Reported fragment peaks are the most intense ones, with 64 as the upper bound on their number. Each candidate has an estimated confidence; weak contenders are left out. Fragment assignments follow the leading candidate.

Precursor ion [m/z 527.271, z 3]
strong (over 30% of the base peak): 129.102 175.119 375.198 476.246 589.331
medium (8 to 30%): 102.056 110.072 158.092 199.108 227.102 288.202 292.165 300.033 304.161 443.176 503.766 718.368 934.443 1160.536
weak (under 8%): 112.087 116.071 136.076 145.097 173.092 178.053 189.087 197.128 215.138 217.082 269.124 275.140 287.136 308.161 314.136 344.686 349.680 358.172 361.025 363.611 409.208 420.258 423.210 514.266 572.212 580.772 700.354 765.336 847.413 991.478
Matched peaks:
ion	m/z
y4	476.246
y1	175.119
y5	589.331
y3	375.198
y6	718.368
E immonium	102.056
internal PE	227.102
y10	1160.536
y8	934.443
internal PE-28	199.108
b2	292.165
internal PESE	443.176
y1-17	158.092
y2	304.161
y7	847.413
Y immonium	136.076
b2-17	275.140
R-17 immonium	112.087
internal ES	217.082
y10^2+	580.772
y3-17	358.172
b7-17^2+	423.210
internal TA	173.092
b3	420.258
internal LT-18	197.128
y6-18	700.354
internal LT	215.138
b8	991.478
y2-17	287.136
internal TA-28	145.097
internal PES	314.136
internal ES-28	189.087
Proposed sequence: KYKPESEELTAER, firm, 99%
Modified residues: none
Chemical formula: C68H110N18O25
Calculated mass: 1578.7890 Da
Backbone bonds with an ion: 10 of 12
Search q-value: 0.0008
Source protein: Protein disulfide-isomerase (P4HB, P07237)
Location: 326-338
Cleavage: one end was not made by the enzyme

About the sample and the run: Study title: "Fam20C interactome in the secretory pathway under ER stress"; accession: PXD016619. Origin (species): Homo sapiens. Sample details: strain: HepG2; material: cells; genotype: FLAG-tagged Fam20C overexpression; extract: anti-FLAG immunoprecipitation, in-gel digest. Proteolytic enzyme: trypsin. The instrument was Q Exactive, and the fragmentation method was HCD.